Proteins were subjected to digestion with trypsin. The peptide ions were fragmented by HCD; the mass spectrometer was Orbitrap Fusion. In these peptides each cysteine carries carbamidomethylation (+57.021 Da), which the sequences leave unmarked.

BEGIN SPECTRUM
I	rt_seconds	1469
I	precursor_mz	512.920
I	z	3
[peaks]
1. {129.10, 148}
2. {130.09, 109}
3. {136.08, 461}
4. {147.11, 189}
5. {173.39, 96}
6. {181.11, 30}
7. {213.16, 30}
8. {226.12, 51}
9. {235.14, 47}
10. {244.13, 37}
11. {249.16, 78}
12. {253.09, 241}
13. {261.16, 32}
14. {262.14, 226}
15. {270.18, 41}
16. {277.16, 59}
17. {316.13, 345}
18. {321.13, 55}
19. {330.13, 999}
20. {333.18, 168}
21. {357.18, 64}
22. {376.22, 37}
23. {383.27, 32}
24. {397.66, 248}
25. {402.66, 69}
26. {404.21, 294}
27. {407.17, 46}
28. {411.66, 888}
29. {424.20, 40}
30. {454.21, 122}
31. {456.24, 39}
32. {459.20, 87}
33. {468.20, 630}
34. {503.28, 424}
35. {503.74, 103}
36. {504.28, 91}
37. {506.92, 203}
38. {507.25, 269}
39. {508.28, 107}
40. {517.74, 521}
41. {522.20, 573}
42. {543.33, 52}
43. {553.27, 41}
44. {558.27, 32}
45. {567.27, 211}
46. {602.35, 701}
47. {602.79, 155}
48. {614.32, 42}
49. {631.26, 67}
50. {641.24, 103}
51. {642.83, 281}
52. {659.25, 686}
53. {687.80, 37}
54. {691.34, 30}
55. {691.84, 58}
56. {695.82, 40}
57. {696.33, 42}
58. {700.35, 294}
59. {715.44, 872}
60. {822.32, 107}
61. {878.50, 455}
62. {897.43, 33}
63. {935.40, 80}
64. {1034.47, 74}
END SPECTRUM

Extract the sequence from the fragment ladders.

The 3+ precursor at m/z 512.920 corresponds to a neutral mass of 1535.738 Da.

y series from the C-terminal end, starting value H2O + H+ (19.018):
y1 147.11: +128.09 = K
y2 262.14: +115.03 = D
y3 333.18: +71.04 = A
y4 404.21: +71.03 = A
y5 503.28: +99.07 = V
y6 602.35: +99.07 = V
y7 715.44: +113.09 = L/I
y8 878.50: +163.06 = Y
From the end of the y ladder to the whole peptide (MH+): 658.25 = a gap, not read here

b ladder, read from the N-terminal end, beginning with a proton (1.007):
b2 253.09: +252.08 = a gap, perhaps D + H
b4 407.17: +154.08 = a gap, perhaps G + P
b5 522.20: +115.03 = D
b6 659.25: +137.05 = H
b7 822.32: +163.07 = Y
b8 935.40: +113.08 = L/I
b9 1034.47: +99.07 = V

Reading, N- to C-terminus: <gap 252.08><gap 154.08>DHYLVVAADK (unresolved stretches are given as masses). I and L are not distinguished.

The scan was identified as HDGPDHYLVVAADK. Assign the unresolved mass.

The gap of 252.08 is HD, calculated 252.086.
The gap of 154.08 is GP, calculated 154.074.
The peptide's calculated mass is 1535.737 Da.

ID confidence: almost certain, 99%
Interpreted peaks: 129.10 -> y1-H2O, 130.09 -> y1-NH3, 136.08 -> immonium Y, 147.11 -> y1, 213.16 -> int LV, 244.13 -> y2-H2O, 249.16 -> int YL-CO, 253.09 -> b2, 262.14 -> y2, 270.18 -> int VVA, 277.16 -> int YL, 321.13 -> b6-H2O++, 330.13 -> b6++, 333.18 -> y3, 357.18 -> int VAAD, 376.22 -> int YLV, 402.66 -> b7-H2O++, 404.21 -> y4, 407.17 -> b4, 411.66 -> b7++, 459.20 -> b8-H2O++, 468.20 -> b8++, 503.28 -> y5, 506.92 -> p-H2O+++, 507.25 -> p-H2O+++ iso1, 508.28 -> y9++, 517.74 -> b9++, 522.20 -> b5, 558.27 -> b10-H2O++, 567.27 -> b10++, 602.35 -> y6, 602.79 -> b11++, 614.32 -> y11++, 631.26 -> a6, 641.24 -> b6-H2O, 642.83 -> y12++, 659.25 -> b6, 691.34 -> y13-H2O++, 695.82 -> b13++, 696.33 -> b13++ iso1, 700.35 -> y13++, 715.44 -> y7, 822.32 -> b7, 878.50 -> y8, 935.40 -> b8, 1034.47 -> b9